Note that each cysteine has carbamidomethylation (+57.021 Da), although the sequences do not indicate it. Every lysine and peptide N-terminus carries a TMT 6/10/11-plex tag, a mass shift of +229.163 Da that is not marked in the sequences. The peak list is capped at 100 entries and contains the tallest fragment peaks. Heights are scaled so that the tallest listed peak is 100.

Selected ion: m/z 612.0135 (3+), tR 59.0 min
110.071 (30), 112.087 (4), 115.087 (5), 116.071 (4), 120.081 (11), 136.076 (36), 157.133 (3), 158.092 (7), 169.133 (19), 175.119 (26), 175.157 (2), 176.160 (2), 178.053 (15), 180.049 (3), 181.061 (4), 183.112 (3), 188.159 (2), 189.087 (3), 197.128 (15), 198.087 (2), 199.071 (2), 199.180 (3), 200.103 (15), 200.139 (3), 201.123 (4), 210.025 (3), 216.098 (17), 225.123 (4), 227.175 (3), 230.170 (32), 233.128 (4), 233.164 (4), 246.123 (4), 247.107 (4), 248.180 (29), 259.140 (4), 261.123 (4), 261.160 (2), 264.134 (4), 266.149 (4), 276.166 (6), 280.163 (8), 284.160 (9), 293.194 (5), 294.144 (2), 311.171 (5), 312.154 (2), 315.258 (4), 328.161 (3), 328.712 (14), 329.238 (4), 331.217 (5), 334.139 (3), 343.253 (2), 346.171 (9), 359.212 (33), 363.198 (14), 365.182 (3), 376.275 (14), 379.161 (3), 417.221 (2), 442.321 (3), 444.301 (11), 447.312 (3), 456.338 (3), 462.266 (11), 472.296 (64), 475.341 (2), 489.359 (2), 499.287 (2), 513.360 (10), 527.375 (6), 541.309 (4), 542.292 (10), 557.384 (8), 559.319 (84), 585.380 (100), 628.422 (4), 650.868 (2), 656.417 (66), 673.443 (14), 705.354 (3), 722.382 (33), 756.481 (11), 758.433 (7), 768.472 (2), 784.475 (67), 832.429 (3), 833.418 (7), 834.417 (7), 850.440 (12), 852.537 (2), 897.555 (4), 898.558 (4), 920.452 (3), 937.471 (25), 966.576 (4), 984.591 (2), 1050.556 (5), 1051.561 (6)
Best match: EILAQLSQYPVSTR [0.99]
PTMs: only the fixed ones
Chemical formula: C79[13C]4H137N20[15N]O25
Theoretical neutral mass: 1833.0199 Da
Intensity explained: 77%
Backbone bonds with an ion: 13 of 13
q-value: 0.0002
Fragment matches: R-NH3 immonium (112.087), Y immonium (136.076), y1-NH3 (158.092), internal-PV-CO (169.133), y1 (175.119), internal-LS-H2O (183.112), internal-ST (189.087), internal-PV (197.128), internal-SQ-H2O (198.087), internal-IL-CO (199.180), internal-AQ (200.103), internal-LS (201.123), internal-SQ (216.098), internal-IL (227.175), intact tag (230.170), internal-YP-CO (233.128), y2-NH3 (259.140), internal-YP (261.123), internal-PVS-H2O (266.149), y2 (276.166), y5^2 (280.163), internal-PVS (284.160), a1 (331.217), y3-NH3 (346.171), b1 (359.212), y3 (363.198), internal-SQY (379.161), y11^3 (417.221), a2 (444.301), y4 (462.266), b2 (472.296), y5-H2O (541.309), y5-NH3 (542.292), a3 (557.384), y5 (559.319), b3 (585.380), a4 (628.422), b4 (656.417), y6-NH3 (705.354), y6 (722.382), a5 (756.481), b5 (784.475), y7-H2O (832.429), y7-NH3 (833.418), y7-NH3 isotope (834.417), y7 (850.440), b6 (897.555), b6 isotope (898.558), y8-NH3 (920.452), y8 (937.471), b7-H2O (966.576), b7 (984.591), y9 (1050.556), y9 isotope (1051.561)

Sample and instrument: Digest: trypsin.